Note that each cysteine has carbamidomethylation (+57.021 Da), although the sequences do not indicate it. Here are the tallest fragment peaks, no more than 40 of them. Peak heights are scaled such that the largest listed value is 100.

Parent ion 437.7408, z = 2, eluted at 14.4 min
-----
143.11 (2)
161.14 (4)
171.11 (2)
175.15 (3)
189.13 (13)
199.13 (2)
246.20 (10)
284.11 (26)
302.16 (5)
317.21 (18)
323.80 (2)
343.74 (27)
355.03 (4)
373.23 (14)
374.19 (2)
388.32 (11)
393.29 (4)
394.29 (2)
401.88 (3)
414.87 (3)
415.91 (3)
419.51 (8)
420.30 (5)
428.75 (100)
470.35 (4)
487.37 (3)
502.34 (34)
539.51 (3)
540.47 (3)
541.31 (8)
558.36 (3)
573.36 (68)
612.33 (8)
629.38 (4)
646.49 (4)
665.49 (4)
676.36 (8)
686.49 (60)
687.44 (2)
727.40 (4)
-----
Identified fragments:
mz,ion
175.15,y1+
246.20,y2+
317.21,y3+
388.32,y4+
502.34,y5+
573.36,y6+
686.49,y7+
343.74,y7++
189.13,b2+
302.16,b3+
373.23,b4+
487.37,b5+
558.36,b6+
629.38,b7+
171.11,b2-H2O+
284.11,b3-H2O+
470.35,b5-NH3+
541.31,b6-NH3+
612.33,b7-NH3+
161.14,a2+
428.75,p-H2O++
374.19,b4+ isotope
687.44,y7+ isotope
Proposed peptide: STIANAAAR 0.99
Molecular formula: C35H63N13O13
Theoretical neutral mass: 873.4668 Da
Share of listed intensity explained: 87%
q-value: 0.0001
Protein match: Probable adenylyl-sulfate kinase (cysC, O34577)
Location: 40-48
Observed mass: 873.467 Da

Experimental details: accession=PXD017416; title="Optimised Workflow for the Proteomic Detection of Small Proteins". Sample source (organism): Bacillus subtilis subsp. subtilis str. 168. Conditions of this sample: strain: 168 trp+; material: cells; extract: trypsin digest; method: LTQ Orbitrap Elite, CID. Enzyme used for proteolysis: trypsin. These are CID spectra. Expect fragment mass errors of up to 0.5 m/z.